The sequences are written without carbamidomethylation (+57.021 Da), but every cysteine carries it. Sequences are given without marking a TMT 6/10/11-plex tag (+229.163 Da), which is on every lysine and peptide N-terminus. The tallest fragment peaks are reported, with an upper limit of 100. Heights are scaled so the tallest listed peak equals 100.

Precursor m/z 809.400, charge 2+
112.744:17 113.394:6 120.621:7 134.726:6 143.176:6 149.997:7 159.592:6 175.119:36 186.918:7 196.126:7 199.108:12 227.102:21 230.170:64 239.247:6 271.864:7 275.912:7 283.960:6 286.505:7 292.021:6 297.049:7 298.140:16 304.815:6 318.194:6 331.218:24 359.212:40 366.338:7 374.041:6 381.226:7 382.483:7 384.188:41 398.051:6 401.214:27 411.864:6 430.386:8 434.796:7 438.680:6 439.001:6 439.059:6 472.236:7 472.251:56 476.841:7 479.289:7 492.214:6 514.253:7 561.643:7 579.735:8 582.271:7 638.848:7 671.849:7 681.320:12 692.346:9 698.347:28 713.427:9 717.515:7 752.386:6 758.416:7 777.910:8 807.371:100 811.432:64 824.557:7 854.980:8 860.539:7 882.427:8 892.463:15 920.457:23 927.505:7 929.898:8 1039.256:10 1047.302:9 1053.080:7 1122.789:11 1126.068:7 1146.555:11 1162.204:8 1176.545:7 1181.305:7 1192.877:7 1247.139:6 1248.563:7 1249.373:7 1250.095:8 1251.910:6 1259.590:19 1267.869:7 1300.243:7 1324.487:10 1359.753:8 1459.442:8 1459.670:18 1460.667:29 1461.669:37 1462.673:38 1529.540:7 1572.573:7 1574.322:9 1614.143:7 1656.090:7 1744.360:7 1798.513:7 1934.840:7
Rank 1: EFGEDIPEAPER 99%
Modifications: only the fixed ones | Molecular formula: C68[13C]4H109N16[15N]O25 | Calculated monoisotopic mass: 1616.7885 Da | Explained intensity: 45% | From protein: Asparagine--tRNA ligase, cytoplasmic (NARS1, O43776) | Position in protein: 414-425 | Protein's organism: Homo sapiens | Observed mass: 1616.785 Da | Order not shown by the fragments: F2-E4, P7-E8, P10-E11
Labelled peaks: {"175.119": "y1", "230.170": "intact tag", "298.140": "internal PEA", "331.218": "a1", "359.212": "b1", "384.188": "y3-NH3", "401.214": "y3", "472.251": "y4", "681.320": "y6-NH3", "692.346": "b4", "698.347": "y6", "807.371": "b5", "811.432": "y7", "892.463": "a6", "920.457": "b6", "1146.555": "b8", "1259.590": "y11"}

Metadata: organism=Homo sapiens. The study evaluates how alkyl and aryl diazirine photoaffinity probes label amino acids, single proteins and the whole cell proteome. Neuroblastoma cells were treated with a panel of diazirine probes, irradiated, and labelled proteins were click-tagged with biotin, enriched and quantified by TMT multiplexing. Sample details: strain: SK-N-SH; material: cells; extract: streptavidin enrichment of probe-labelled proteins, tryptic peptides; fraction: fraction 1. Enzyme: trypsin. The measurements used Orbitrap Fusion as the mass spectrometer and HCD for fragmentation.